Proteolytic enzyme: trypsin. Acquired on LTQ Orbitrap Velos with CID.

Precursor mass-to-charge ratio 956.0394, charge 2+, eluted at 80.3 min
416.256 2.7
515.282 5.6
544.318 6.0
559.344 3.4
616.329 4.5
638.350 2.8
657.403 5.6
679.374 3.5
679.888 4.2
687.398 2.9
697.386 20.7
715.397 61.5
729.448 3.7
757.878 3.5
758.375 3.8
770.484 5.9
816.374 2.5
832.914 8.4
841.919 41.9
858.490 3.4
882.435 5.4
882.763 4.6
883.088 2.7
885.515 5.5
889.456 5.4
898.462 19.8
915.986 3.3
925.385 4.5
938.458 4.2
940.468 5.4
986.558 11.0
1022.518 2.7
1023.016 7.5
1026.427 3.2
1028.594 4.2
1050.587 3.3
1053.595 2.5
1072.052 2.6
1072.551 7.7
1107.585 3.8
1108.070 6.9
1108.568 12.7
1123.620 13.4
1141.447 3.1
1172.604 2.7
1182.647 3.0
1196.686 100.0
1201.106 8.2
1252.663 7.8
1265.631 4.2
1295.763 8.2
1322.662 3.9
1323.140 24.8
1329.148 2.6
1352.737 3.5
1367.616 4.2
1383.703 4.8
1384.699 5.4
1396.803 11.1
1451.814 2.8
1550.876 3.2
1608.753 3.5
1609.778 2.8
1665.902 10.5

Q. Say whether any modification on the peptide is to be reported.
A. No modifications to list.

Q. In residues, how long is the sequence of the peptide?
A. Residue count: 19.

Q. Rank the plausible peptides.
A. KDASLTVPAGIEGIVVDVK, 99%

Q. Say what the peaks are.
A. 515.282 [b5] | 559.344 [y5] | 616.329 [b6] | 687.398 [a7] | 697.386 [b7-18] | 715.397 [b7] | 729.448 [y7] | 858.490 [y8] | 1028.594 [y10] | 1053.595 [b11] | 1196.686 [y12] | 1295.763 [y13] | 1352.737 [b14] | 1396.803 [y14] | 1451.814 [b15] | 1550.876 [b16] | 1665.902 [b17]

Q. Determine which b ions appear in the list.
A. b5, b6, b7, b11, b14, b15, b16 and b17.